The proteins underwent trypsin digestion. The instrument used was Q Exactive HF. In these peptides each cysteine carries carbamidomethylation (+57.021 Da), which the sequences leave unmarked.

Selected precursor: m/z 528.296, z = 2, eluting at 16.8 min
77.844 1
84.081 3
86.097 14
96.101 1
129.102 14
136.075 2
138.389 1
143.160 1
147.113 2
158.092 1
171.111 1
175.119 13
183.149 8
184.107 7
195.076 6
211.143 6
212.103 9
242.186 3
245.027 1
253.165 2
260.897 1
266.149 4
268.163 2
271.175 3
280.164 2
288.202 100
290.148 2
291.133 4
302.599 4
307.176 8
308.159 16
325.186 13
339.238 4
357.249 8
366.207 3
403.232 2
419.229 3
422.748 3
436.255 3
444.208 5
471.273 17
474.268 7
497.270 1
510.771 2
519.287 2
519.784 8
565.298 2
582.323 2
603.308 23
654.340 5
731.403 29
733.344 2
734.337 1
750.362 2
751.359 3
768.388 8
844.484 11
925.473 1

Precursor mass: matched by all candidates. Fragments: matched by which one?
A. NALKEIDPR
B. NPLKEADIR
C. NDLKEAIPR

B = NPLKEADIR. Matched b and y ions by option: 2 for A, 14 for B and 2 for C.

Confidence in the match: confident
Fragment annotation: K-17 immonium at 84.081; L/I immonium at 86.097; y1-17 at 158.092; y1 at 175.119; int. PL-28 at 183.149; a2 at 184.107; b2-17 at 195.076; int. PL at 211.143; b2 at 212.103; int. LK at 242.186; y2-17 at 271.175; y2 at 288.202; b3-18 at 307.176; b3-17 at 308.159; b3 at 325.186; int. PLK at 339.238; y6^2 at 366.207; y3 at 403.232; y7^2 at 422.748; b4-17 at 436.255; int. KEAD at 444.208; y8^2 at 471.273; y4 at 474.268; precursor-18^2 at 519.287; precursor-17^2 at 519.784; b5-17 at 565.298; b5 at 582.323; y5 at 603.308; int. PLKEAD at 654.340; y6 at 731.403; b7-17 at 751.359; b7 at 768.388; y7 at 844.484